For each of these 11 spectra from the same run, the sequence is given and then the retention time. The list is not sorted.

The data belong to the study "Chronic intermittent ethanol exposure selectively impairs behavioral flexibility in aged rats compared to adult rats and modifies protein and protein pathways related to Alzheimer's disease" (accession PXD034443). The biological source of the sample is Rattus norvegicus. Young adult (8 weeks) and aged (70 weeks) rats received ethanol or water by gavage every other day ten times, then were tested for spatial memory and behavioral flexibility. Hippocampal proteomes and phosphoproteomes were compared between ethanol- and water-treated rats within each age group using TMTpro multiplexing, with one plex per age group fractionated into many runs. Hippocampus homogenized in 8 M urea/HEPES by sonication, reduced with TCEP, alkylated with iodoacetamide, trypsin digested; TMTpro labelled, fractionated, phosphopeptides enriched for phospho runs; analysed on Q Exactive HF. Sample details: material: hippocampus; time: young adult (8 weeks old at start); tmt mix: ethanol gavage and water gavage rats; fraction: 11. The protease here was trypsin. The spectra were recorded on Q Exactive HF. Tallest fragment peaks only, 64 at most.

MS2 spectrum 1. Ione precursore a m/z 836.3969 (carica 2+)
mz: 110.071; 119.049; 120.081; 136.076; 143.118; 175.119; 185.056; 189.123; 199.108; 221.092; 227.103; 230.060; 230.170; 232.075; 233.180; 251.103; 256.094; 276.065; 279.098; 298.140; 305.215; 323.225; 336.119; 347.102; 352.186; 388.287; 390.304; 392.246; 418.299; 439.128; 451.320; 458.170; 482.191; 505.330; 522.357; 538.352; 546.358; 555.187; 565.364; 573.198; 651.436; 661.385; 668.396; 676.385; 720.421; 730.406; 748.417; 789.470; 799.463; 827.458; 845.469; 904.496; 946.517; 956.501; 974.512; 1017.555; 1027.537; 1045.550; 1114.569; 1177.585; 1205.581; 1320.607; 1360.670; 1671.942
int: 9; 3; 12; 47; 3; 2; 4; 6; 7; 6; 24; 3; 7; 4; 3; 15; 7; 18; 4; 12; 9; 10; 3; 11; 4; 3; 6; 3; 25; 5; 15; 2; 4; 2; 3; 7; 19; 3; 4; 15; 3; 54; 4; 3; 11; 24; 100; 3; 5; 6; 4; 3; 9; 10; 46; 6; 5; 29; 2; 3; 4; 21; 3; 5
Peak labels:
- 189.12: y2 +GL
- 352.19: y3 +Y
- 418.30: b1 +(tmtpro)-L
- 546.36: b2 +Q
- 661.39: b3 +D
- 748.42: b4 +S
- 845.47: b5 +P
- 974.51: b6 +E
- 1045.55: b7 +A
- 1205.58: b8 +C(cam)
- 1320.61: b9 +D
- 730.41: b4-18
- 827.46: b5-18
- 956.50: b6-18
- 1027.54: b7-18
- 390.30: a1
- 720.42: a4
- 946.52: a6
- 1017.56: a7
- 1177.59: a8
- 199.11: PE-28 internal
- 221.09: YG internal
- 227.10: PE internal
- 232.08: AC(cam) internal
- 251.10: DY-28 internal
- 276.07: C(cam)D internal
- 279.10: DY internal
- 298.14: PEA internal
- 336.12: DYG internal
- 347.10: AC(cam)D internal
- 439.13: C(cam)DY internal
- 458.17: PEAC(cam) internal
- 573.20: PEAC(cam)D internal
- 136.08: imm. Y
- 305.22: tag ion
Possible peptides:
1. (tmtpro)-LQDSPEAC(cam)DYGL (0.99)
RT (min): 81.4

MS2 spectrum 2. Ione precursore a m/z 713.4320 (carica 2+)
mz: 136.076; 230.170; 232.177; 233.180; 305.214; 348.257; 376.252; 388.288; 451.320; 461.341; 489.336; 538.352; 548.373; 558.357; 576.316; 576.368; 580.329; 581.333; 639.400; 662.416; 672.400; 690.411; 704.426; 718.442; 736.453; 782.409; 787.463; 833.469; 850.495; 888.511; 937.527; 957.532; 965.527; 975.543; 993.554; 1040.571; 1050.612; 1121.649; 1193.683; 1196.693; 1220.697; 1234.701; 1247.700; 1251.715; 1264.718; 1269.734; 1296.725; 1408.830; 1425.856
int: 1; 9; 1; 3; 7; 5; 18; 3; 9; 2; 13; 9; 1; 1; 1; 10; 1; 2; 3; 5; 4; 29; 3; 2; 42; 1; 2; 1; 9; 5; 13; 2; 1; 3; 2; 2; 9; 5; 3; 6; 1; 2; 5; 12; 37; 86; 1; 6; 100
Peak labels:
- 451.32: y1 +K(tmtpro)
- 538.35: y2 +S
- 639.40: y3 +T
- 736.45: y4 +P
- 850.50: y5 +N
- 937.53: y6 +S
- 1050.61: y7 +L
- 376.25: b1 +(tmtpro)-A
- 489.34: b2 +L
- 576.37: b3 +S
- 690.41: b4 +N
- 787.46: b5 +P
- 888.51: b6 +T
- 975.54: b7 +S
- 718.44: y4-18
- 833.47: y5-17
- 558.36: b3-18
- 672.40: b4-18
- 957.53: b7-18
- 348.26: a1
- 461.34: a2
- 548.37: a3
- 662.42: a4
- 704.43: p-18^2
- 1425.86: p
- 305.21: tag ion
Possible peptides:
1. (tmtpro)-ALSNPTSK(tmtpro) (0.99)
RT (min): 44.1

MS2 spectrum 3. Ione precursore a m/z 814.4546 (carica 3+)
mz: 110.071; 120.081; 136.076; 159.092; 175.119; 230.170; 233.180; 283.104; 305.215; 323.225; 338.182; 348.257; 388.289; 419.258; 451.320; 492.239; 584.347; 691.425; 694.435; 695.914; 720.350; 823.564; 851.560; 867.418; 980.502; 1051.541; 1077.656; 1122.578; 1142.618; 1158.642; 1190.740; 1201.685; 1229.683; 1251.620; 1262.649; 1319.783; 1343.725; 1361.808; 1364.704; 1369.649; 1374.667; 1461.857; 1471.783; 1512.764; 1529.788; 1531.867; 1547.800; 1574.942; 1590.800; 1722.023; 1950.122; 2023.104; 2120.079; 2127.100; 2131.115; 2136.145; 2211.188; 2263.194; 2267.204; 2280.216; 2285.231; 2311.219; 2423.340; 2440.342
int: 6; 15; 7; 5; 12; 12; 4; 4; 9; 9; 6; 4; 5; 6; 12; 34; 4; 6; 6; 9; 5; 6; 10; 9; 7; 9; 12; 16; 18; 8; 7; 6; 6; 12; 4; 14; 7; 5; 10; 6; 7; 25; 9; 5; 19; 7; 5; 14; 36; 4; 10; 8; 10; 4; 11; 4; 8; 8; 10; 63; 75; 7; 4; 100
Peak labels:
- 175.12: y1 +R
- 492.24: y3 +WM
- 720.35: y5 +LD
- 867.42: y6 +F
- 980.50: y7 +L
- 1051.54: y8 +A
- 1122.58: y9 +A
- 1251.62: y10 +E
- 1364.70: y11 +I
- 1590.80: y13 +PE
- 2023.10: y14 +K(tmtpro)
- 419.26: b1 +(tmtpro)-N
- 851.56: b2 +K(tmtpro)
- 1077.66: b4 +PE
- 1190.74: b5 +I
- 1319.78: b6 +E
- 695.91: b7^2 +A
- 1461.86: b8 +A
- 1574.94: b9 +L
- 1722.02: b10 +F
- 1950.12: b12 +LD
- 823.56: a2
- 120.08: imm. F
- 159.09: imm. W
- 305.22: tag ion
Possible peptides:
1. (tmtpro)-NK(tmtpro)PEIEAALFLDWMR (0.99)
RT (min): 96.3

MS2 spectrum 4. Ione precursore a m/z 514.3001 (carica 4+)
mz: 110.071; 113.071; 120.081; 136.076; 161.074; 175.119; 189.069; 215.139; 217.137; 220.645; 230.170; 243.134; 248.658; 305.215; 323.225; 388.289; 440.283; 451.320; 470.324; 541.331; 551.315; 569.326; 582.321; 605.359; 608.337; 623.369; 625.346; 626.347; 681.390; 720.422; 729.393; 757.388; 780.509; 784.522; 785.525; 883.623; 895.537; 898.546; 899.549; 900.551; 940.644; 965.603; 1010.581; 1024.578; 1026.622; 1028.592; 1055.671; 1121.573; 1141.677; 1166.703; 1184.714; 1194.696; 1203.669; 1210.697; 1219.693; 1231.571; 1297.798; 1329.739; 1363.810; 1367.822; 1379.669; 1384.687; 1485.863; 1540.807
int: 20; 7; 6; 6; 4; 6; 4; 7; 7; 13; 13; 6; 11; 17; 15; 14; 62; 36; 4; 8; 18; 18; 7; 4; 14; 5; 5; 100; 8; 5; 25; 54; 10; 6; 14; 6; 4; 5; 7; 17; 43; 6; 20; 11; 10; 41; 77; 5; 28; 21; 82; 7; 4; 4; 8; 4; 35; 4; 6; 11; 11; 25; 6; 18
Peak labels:
- 451.32: y1 +K(tmtpro)
- 883.62: y2 +K(tmtpro)
- 940.64: y3 +G
- 1055.67: y4 +D
- 1184.71: y5 +E
- 1297.80: y6 +L
- 1485.86: y8 +GM
- 569.33: b2 +(tmtpro)-YT
- 626.35: b3 +G
- 757.39: b4 +M
- 1166.70: y5-18
- 551.32: b2-18
- 608.34: b3-18
- 440.28: a1
- 541.33: a2
- 729.39: a4
- 161.07: GM-28 internal
- 189.07: GM internal
- 215.14: LE-28 internal
- 243.13: LE internal
- 605.36: DGK(tmtpro) internal
- 136.08: imm. Y
- 305.22: tag ion
Possible peptides:
1. (tmtpro)-YTGMLEDGK(tmtpro)K(tmtpro) (0.99)
RT (min): 41.5

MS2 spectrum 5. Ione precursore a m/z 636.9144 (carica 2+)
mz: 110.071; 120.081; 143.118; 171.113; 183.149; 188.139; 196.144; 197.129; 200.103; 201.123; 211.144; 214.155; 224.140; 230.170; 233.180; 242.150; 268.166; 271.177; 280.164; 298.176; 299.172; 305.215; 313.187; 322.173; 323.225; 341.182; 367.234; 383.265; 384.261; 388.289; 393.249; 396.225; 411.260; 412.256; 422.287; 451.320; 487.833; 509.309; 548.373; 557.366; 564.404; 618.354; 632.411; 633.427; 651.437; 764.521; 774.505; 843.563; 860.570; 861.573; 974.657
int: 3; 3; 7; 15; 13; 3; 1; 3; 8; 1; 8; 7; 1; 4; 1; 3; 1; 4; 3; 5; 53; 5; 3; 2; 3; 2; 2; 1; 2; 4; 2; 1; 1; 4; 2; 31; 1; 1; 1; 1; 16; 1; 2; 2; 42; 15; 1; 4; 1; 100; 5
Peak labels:
- 451.32: y1 +K(tmtpro)
- 564.40: y2 +L
- 651.44: y3 +S
- 764.52: y4 +L
- 861.57: y5 +P
- 974.66: y6 +L
- 487.83: y6^2
- 171.11: b2 +VA
- 299.17: b3 +Q
- 412.26: b4 +L
- 509.31: b5 +P
- 633.43: y3-18
- 843.56: y5-18
- 422.29: y5-18^2
- 143.12: a2
- 271.18: a3
- 384.26: a4
- 183.15: LP-28 internal
- 200.10: AQ internal
- 201.12: LS internal
- 211.14: LP internal
- 214.16: QL-28 internal
- 242.15: QL internal
- 280.16: PLS-18 internal
- 298.18: PLS internal
- 313.19: AQL internal
- 411.26: LPLS internal
- 305.22: tag ion
Possible peptides:
1. VAQLPLSLK(tmtpro) (0.99)
RT (min): 71.4

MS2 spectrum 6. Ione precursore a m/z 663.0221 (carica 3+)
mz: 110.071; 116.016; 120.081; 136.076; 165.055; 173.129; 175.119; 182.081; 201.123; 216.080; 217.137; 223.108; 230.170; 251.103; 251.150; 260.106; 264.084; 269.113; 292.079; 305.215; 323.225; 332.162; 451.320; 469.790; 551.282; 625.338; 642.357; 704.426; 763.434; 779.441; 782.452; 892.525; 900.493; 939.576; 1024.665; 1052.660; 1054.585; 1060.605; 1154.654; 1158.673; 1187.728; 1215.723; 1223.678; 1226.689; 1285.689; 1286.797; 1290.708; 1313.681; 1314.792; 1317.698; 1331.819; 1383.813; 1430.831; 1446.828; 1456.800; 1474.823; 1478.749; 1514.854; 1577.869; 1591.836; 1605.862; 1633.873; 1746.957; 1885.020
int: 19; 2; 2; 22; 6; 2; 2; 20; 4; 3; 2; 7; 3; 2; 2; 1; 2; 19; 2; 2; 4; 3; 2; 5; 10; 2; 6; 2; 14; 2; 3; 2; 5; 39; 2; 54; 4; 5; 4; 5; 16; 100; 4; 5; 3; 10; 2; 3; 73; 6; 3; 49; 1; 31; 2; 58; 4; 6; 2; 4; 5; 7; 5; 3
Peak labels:
- 182.08: y1 +Y
- 269.11: y2 +S
- 939.58: b3 +(tmtpro)-K(tmtpro)SD
- 1052.66: b4 +I
- 1215.72: b5 +Y
- 1314.79: b6 +V
- 1474.82: b7 +C(cam)
- 1605.86: b8 +M
- 251.10: y2-18
- 1456.80: b7-18
- 1024.67: a4
- 1187.73: a5
- 1286.80: a6
- 1446.83: a7
- 1577.87: a8
- 173.13: IS-28 internal
- 201.12: IS internal
- 260.11: VC(cam) internal
- 264.08: C(cam)M-28 internal
- 292.08: C(cam)M internal
- 332.16: MIS internal
- 136.08: imm. Y
- 305.22: tag ion
Possible peptides:
1. (tmtpro)-K(tmtpro)SDIYVC(cam)MISY (0.99)
RT (min): 82.4

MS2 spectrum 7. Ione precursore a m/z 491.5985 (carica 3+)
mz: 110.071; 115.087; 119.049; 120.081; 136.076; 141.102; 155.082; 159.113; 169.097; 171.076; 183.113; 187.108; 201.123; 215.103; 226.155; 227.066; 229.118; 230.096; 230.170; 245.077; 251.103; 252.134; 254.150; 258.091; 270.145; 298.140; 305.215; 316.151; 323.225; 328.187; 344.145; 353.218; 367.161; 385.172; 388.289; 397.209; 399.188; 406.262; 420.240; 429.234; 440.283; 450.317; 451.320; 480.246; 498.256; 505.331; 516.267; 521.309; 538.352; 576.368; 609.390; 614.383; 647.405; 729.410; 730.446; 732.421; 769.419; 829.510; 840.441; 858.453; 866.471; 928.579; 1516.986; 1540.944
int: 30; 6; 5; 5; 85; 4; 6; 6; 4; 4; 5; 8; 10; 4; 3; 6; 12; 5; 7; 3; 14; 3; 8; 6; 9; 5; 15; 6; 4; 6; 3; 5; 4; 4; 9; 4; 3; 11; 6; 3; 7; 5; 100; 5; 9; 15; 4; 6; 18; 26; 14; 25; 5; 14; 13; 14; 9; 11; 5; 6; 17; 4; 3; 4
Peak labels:
- 451.32: y1 +K(tmtpro)
- 614.38: y2 +Y
- 729.41: y3 +D
- 858.45: y4 +E
- 229.12: b2 +LD
- 328.19: b3 +V
- 429.23: b4 +T
- 516.27: b5 +S
- 840.44: y4-18
- 498.26: b5-18
- 201.12: a2
- 159.11: SV-28 internal
- 169.10: SV-18 internal
- 187.11: SV internal
- 215.10: DV internal
- 227.07: ED-18 internal
- 245.08: ED internal
- 298.14: DVT-18 internal
- 316.15: DVT internal
- 344.15: VED internal
- 136.08: imm. Y
- 305.22: tag ion
Possible peptides:
1. LDVTSVEDYK(tmtpro) (0.99)
RT (min): 63.1

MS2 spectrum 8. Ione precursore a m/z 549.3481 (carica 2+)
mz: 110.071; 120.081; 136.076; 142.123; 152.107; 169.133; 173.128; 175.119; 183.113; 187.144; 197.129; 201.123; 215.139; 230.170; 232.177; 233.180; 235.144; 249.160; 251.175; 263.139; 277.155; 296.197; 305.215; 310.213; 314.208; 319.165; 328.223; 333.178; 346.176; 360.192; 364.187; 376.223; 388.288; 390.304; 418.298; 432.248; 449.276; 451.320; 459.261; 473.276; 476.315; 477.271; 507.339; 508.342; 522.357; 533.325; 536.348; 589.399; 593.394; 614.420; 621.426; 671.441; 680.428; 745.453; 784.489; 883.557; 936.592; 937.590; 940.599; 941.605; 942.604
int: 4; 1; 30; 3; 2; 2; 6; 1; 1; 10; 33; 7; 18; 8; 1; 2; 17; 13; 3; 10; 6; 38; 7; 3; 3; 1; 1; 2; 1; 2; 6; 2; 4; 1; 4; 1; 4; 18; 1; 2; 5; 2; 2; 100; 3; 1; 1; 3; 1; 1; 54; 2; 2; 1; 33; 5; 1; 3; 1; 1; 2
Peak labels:
- 451.32: y1 +K(tmtpro)
- 508.34: y2 +G
- 621.43: y3 +L
- 784.49: y4 +Y
- 883.56: y5 +V
- 215.14: b2 +LT
- 314.21: b3 +V
- 477.27: b4 +Y
- 197.13: b2-18
- 296.20: b3-18
- 459.26: b4-18
- 187.14: a2
- 449.28: a4
- 173.13: TV-28 internal
- 183.11: TV-18 internal
- 201.12: TV internal
- 235.14: VY-28 internal
- 249.16: YL-28 internal
- 263.14: VY internal
- 277.16: YL internal
- 346.18: TVY-18 internal
- 364.19: TVY internal
- 376.22: VYL internal
- 136.08: imm. Y
- 305.22: tag ion
Possible peptides:
1. LTVYLGK(tmtpro) (0.98)
RT (min): 60.0

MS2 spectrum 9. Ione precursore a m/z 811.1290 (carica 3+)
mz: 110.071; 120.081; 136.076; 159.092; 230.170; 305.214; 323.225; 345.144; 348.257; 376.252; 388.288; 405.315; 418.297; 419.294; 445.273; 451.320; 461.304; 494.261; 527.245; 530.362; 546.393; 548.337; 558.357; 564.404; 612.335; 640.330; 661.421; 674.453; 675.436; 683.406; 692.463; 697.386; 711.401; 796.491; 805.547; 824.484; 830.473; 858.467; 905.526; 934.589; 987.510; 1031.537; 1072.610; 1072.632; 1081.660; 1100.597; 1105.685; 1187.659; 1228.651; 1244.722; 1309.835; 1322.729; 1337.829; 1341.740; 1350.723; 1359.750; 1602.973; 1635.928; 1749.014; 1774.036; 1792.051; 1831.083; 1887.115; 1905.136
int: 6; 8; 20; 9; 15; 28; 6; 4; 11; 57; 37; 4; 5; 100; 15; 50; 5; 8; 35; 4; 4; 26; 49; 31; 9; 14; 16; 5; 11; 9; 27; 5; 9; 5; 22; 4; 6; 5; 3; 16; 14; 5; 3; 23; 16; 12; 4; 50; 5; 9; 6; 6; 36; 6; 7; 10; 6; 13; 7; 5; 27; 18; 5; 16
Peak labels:
- 451.32: y1 +K(tmtpro)
- 564.40: y2 +I
- 692.46: y3 +Q
- 805.55: y4 +I
- 934.59: y5 +E
- 1081.66: y6 +F
- 1244.72: y7 +Y
- 1359.75: y8 +D
- 1792.05: y9 +K(tmtpro)
- 1905.14: y10 +L
- 376.25: b1 +(tmtpro)-A
- 527.25: b2 +C(triox)
- 640.33: b3 +L
- 1072.63: b4 +K(tmtpro)
- 1187.66: b5 +D
- 1350.72: b6 +Y
- 546.39: y2-18
- 674.45: y3-18
- 675.44: y3-17
- 1341.74: y8-18
- 1774.04: y9-18
- 1887.12: y10-18
- 348.26: a1
- 612.34: a3
- 1322.73: a6
- 548.34: K(tmtpro)D internal
- 661.42: LK(tmtpro)D internal
- 697.39: C(triox)LK(tmtpro) internal
- 711.40: K(tmtpro)DY internal
- 824.48: LK(tmtpro)DY internal
- 858.47: K(tmtpro)DYF internal
- 120.08: imm. F
- 136.08: imm. Y
- 305.21: tag ion
Possible peptides:
1. (tmtpro)-AC(triox)LK(tmtpro)DYFEIQIK(tmtpro) (0.90)
RT (min): 95.2

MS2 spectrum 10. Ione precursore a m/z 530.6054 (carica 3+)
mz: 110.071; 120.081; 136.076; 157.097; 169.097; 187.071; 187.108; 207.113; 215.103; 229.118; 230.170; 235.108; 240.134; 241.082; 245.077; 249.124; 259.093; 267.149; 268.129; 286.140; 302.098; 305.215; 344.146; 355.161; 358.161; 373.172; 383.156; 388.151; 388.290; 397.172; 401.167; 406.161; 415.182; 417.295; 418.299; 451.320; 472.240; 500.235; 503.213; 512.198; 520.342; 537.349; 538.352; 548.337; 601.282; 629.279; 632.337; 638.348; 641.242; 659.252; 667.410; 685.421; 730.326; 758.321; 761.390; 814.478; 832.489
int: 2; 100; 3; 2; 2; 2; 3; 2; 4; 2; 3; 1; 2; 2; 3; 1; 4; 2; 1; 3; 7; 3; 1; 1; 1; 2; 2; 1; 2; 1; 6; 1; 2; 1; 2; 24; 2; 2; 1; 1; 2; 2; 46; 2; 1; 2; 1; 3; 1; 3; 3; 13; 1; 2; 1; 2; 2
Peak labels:
- 451.32: y1 +K(tmtpro)
- 538.35: y2 +S
- 685.42: y3 +F
- 832.49: y4 +F
- 215.10: b2 +VD
- 344.15: b3 +E
- 401.17: b4 +G
- 500.24: b5 +V
- 629.28: b6 +E
- 758.32: b7 +E
- 520.34: y2-18
- 667.41: y3-18
- 814.48: y4-18
- 383.16: b4-18
- 187.11: a2
- 373.17: a4
- 472.24: a5
- 601.28: a6
- 730.33: a7
- 157.10: GV internal
- 187.07: EG internal
- 207.11: FS-28 internal
- 229.12: VE internal
- 235.11: FS internal
- 241.08: EE-18 internal
- 245.08: DE internal
- 259.09: EE internal
- 268.13: EGV-18 internal
- 286.14: EGV internal
- 302.10: DEG internal
- 358.16: VEE internal
- 388.15: EEF-18 internal
- 406.16: EEF internal
- 415.18: EGVE internal
- 120.08: imm. F
- 305.22: tag ion
Possible peptides:
1. VDEGVEEFFSK(tmtpro) (0.99)
RT (min): 76.6

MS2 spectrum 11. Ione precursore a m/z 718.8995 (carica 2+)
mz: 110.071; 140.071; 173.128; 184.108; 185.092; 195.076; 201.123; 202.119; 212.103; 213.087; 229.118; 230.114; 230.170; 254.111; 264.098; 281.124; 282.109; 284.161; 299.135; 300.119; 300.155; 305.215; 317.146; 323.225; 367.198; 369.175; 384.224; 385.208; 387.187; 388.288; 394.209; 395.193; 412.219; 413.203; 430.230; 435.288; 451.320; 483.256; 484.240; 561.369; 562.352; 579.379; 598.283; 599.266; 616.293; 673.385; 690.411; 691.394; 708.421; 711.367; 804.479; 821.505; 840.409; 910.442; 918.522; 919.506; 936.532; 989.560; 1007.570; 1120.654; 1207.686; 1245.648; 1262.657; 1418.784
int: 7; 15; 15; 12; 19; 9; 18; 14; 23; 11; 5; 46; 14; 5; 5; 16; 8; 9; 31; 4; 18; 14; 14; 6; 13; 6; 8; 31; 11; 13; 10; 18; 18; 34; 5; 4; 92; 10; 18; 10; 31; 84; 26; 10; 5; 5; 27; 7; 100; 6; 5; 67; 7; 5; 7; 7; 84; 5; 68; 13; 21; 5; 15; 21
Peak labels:
- 451.32: y1 +K(tmtpro)
- 579.38: y2 +Q
- 708.42: y3 +E
- 821.51: y4 +L
- 936.53: y5 +D
- 1007.57: y6 +A
- 1120.65: y7 +L
- 1207.69: y8 +S
- 230.11: b2 +QT
- 317.15: b3 +S
- 430.23: b4 +L
- 616.29: b6 +AD
- 561.37: y2-18
- 562.35: y2-17
- 690.41: y3-18
- 691.39: y3-17
- 804.48: y4-17
- 918.52: y5-18
- 919.51: y5-17
- 989.56: y6-18
- 212.10: b2-18
- 213.09: b2-17
- 299.14: b3-18
- 300.12: b3-17
- 412.22: b4-18
- 413.20: b4-17
- 483.26: b5-18
- 484.24: b5-17
- 598.28: b6-18
- 599.27: b6-17
- 711.37: b7-18
- 840.41: b8-18
- 202.12: a2
- 173.13: SL-28 internal
- 201.12: SL internal
- 229.12: DL internal
- 300.16: LAD internal
- 387.19: SLAD internal
- 305.22: tag ion
Possible peptides:
1. QTSLADLEQK(tmtpro) (0.99)
RT (min): 53.1